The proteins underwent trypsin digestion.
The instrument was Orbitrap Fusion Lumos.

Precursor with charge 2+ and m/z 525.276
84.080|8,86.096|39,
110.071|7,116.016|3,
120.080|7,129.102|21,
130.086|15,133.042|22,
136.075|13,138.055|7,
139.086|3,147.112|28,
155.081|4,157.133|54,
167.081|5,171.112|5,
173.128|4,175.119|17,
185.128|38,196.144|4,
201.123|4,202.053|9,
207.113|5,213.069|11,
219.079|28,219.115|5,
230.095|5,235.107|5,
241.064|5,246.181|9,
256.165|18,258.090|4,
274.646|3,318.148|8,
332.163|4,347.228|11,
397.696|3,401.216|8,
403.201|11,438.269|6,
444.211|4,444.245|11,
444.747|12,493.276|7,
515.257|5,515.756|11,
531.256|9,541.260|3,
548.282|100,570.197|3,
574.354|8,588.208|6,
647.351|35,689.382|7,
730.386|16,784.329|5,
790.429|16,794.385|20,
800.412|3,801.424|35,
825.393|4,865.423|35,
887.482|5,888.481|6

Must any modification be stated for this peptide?
Yes; oxidation on M4.

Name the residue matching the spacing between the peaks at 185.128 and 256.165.
The residue mass of alanine (A) is 71.037, which matches the gap of 71.037.

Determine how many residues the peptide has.
The peptide is 9 residues long.

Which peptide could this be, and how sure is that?
ALAM[+15.9949]VPFER
How sure: 0.99

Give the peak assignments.
86.096 = immonium L/I | 120.080 = immonium F | 157.133 = a2 | 175.119 = y1 | 185.128 = b2 | 219.079 = int(AM[+15.9949]) | 256.165 = b3 | 274.646 = y4²⁺ | 318.148 = int(AM[+15.9949]V) | 332.163 = int(LAM[+15.9949]) | 397.696 = y6²⁺ | 403.201 = b4 | 438.269 = b5-CH4SO | 493.276 = precursor-CH4SO²⁺ | 531.256 = y4-NH3 | 548.282 = y4 | 647.351 = y5 | 730.386 = y6-CH4SO | 794.385 = y6 | 801.424 = y7-CH4SO | 865.423 = y7